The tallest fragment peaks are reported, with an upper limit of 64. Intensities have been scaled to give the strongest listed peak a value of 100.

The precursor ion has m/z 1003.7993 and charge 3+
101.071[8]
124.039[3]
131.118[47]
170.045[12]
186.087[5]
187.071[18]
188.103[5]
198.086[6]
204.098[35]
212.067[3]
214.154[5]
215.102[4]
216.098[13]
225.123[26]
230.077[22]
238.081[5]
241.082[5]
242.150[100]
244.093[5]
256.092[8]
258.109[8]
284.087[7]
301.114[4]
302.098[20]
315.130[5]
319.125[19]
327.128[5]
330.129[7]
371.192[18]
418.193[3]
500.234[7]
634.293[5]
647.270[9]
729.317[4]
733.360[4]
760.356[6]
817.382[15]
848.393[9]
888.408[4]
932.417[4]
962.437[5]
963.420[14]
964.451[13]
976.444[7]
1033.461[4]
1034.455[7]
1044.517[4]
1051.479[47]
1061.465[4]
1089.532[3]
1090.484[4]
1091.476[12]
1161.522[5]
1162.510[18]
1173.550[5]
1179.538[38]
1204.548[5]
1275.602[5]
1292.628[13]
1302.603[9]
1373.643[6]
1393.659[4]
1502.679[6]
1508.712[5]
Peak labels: 204.098 is y2 +NA | 319.125 is y3 +D | 418.193 is y4 +V | 817.382 is y7 +RQD | 964.451 is y8 +F | 1051.479 is y9 +S | 1179.538 is y10 +Q | 1292.628 is y11 +L | 1393.659 is y12 +T | 242.150 is b2 +LQ | 371.192 is b3 +E | 500.234 is b4 +E | 647.270 is b5 +M[Oxidation] | 760.356 is b6 +L | 888.408 is b7 +Q | 1044.517 is b8 +R | 1173.550 is b9 +E | 1302.603 is b10 +E | 1373.643 is b11 +A | 1502.679 is b12 +E | 186.087 is y2-18 | 187.071 is y2-17 | 301.114 is y3-18 | 302.098 is y3-17 | 1033.461 is y9-18 | 1034.455 is y9-17 | 1161.522 is y10-18 | 1162.510 is y10-17 | 1275.602 is y11-17 | 225.123 is b2-17 | 214.154 is a2 | 188.103 is int. NT-28 | 198.086 is int. NT-18 | 215.102 is int. DV | 216.098 is int. NT | 230.077 is int. DN | 244.093 is int. EN | 258.109 is int. QE | 315.130 is int. AEN | 330.129 is int. EEA | 101.071 is immonium Q
Candidate: LQEEM[Oxidation]LQREEAENTLQSFRQDVDNA
Match confidence: 99%
Theoretical neutral mass: 3008.3782 Da
Error: -0.7 ppm
Intensity explained: 76%
Bond coverage: 20 of 24
From protein: Vimentin (VIM, P08670)
Protein's organism: Homo sapiens
Observed mass: 3008.376 Da

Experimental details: Source organism: Homo sapiens. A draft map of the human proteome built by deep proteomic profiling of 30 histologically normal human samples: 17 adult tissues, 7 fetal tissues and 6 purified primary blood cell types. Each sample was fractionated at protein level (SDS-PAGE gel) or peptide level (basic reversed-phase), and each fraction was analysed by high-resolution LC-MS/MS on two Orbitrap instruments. The sample: clinical group: histologically normal; time: adult; material: B cells; extract: basic reversed-phase peptide fractionation; method: basic reversed-phase fractionation, LTQ Orbitrap Velos; fraction: 31. Fragmentation = HCD.